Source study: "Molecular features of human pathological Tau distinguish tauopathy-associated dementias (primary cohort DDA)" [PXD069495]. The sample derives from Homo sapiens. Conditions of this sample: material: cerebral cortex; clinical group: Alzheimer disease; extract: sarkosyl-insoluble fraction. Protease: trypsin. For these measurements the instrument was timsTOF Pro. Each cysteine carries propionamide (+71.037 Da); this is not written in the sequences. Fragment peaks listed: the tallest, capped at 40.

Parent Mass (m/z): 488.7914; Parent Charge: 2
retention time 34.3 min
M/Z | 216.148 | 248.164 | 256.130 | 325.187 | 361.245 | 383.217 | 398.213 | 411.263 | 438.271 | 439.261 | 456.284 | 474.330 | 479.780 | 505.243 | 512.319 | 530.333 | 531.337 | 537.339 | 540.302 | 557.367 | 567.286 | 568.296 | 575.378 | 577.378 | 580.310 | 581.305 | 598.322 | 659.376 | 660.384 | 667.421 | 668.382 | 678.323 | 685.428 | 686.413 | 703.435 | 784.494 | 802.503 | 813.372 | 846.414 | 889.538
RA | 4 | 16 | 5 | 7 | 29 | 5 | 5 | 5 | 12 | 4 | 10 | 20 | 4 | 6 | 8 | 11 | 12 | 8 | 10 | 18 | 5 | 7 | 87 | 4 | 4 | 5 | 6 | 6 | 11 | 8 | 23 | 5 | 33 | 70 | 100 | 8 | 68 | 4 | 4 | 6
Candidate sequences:
1) SSVQTLLTK - 99%
Modifications: none; Molecular formula: C42H77N11O15; Precursor mass error: +8.4 ppm; Intensity explained: 72%; Backbone bonds with an ion: 7 of 8; Source protein: Spectrin alpha chain, non-erythrocytic 1 (SPTAN1, Q13813); Location: 2009-2017; Taxon: Homo sapiens; Measured neutral mass: 975.568 Da; Specificity: one end was not made by the enzyme
Peaks accounted for:
* 703.435 = y6
* 575.378 = y5
* 686.413 = y6-NH3
* 802.503 = y7
* 685.428 = y6-H2O
* 361.245 = y3
* 474.330 = y4
* 557.367 = y5-H2O
* 248.164 = y2
* 456.284 = internal QTLL
* 784.494 = y7-H2O
* 598.322 = b6-H2O
* 889.538 = y8
* 256.130 = b3-H2O
* 479.780 = prec-H2O^2